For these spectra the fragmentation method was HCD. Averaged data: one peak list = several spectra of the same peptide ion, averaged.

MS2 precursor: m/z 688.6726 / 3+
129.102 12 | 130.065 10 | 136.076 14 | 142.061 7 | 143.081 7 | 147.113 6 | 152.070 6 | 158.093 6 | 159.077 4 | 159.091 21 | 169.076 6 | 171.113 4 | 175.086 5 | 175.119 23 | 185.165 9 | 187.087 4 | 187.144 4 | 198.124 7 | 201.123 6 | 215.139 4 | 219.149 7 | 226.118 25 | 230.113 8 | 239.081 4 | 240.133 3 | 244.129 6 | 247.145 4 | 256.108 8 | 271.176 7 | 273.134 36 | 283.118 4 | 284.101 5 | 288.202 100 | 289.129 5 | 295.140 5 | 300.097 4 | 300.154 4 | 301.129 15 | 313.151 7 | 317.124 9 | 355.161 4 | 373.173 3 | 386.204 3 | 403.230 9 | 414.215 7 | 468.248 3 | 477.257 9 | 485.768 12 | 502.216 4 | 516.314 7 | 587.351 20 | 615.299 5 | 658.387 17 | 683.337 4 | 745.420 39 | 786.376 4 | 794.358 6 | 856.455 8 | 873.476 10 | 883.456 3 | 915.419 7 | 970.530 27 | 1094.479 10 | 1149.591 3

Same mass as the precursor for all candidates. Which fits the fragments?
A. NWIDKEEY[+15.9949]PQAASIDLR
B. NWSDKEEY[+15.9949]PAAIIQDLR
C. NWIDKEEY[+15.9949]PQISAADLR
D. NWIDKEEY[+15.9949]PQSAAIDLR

The peptide is NWIDKEEY[+15.9949]PQSAAIDLR (D). Counting the matched b and y ions gives 14 for A, 4 for B, 13 for C and 16 for D.

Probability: 99%
Fragment ions:
  136.076 imm. Y
  143.081 internal-AA
  158.093 y1-17
  159.077 internal-SA
  159.091 imm. W
  175.119 y1
  198.124 internal-PQ-28
  226.118 internal-PQ
  230.113 internal-SAA
  244.129 internal-DK
  271.176 y2-17
  273.134 a2
  283.118 b2-18
  284.101 b2-17
  288.202 y2
  295.140 internal-PQS-18
  300.154 internal-AID
  301.129 b2
  313.151 internal-PQS
  355.161 internal-DKE-18
  373.173 internal-DKE
  403.230 y3
  414.215 b3
  477.257 y9-17^2+
  485.768 y9^2+
  502.216 internal-DKEE
  516.314 y4
  587.351 y5
  658.387 y6
  745.420 y7
  786.376 b6
  856.455 y8-17
  873.476 y8
  915.419 b7
  970.530 y9
  1094.479 b8
  1149.591 y10